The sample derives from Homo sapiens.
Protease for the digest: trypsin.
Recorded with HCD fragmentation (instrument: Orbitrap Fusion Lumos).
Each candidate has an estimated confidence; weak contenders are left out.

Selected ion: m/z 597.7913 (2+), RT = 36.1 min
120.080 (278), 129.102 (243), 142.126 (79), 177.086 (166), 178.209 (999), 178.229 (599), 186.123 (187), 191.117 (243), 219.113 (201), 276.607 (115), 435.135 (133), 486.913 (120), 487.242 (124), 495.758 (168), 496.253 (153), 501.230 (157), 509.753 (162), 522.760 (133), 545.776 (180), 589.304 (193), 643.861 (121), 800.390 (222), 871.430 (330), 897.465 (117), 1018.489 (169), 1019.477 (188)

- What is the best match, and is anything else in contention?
  GKEDAGK(gg)AFAS
Match confidence: near certain
Lower-ranked matches: none in contention

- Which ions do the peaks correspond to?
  [(120.080, "imm F"), (177.086, "y2"), (186.123, "b2"), (501.230, "b5"), (509.753, "b9 2+"), (800.390, "b7"), (871.430, "b8"), (1018.489, "b9")]

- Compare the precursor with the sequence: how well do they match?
  The calculated m/z is 597.7911, so the error is +0.3 ppm.

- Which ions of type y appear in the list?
  y2.

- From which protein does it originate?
  Protein RER1 (RER1, O15258), residues 186 to 196.